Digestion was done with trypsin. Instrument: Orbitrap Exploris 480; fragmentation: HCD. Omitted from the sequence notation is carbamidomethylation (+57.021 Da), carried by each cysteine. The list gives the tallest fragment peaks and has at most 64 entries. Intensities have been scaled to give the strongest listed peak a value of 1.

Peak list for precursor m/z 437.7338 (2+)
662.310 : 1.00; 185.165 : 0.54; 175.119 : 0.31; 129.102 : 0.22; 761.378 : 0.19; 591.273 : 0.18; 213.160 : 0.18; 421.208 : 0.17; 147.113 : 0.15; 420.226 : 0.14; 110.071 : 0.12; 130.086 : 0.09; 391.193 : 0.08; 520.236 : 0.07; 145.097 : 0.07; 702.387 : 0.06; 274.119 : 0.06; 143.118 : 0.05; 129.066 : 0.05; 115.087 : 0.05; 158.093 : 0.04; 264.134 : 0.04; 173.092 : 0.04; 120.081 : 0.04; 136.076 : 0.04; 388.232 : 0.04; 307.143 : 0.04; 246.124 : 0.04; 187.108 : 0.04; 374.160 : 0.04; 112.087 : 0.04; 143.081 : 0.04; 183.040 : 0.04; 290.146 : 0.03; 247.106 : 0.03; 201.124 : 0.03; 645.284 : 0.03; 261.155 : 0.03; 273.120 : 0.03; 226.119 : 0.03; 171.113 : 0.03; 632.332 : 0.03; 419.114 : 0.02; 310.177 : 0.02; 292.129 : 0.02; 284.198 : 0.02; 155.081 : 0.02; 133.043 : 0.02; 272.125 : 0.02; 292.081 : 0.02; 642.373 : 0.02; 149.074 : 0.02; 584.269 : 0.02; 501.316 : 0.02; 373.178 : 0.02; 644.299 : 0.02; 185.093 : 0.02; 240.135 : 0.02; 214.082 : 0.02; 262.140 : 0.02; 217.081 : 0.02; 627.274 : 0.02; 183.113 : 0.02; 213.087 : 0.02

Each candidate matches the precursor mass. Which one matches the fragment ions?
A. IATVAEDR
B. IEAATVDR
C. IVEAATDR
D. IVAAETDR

The answer is D, IVAAETDR. Matched b and y fragment ions: 3 for A, 4 for B, 6 for C and 9 for D.

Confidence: 99%
Explained peaks: [(175.119, "y1"), (290.146, "y2"), (391.193, "y3"), (520.236, "y4"), (591.273, "y5"), (662.310, "y6"), (761.378, "y7"), (213.160, "b2"), (284.198, "b3"), (158.093, "y1-17"), (273.120, "y2-17"), (644.299, "y6-18"), (645.284, "y6-17"), (185.165, "a2"), (115.087, "internal-AA-28"), (143.081, "internal-AA"), (143.118, "internal-VA-28"), (171.113, "internal-VA"), (217.081, "internal-TD"), (272.125, "internal-AAE"), (112.087, "immonium R-17")]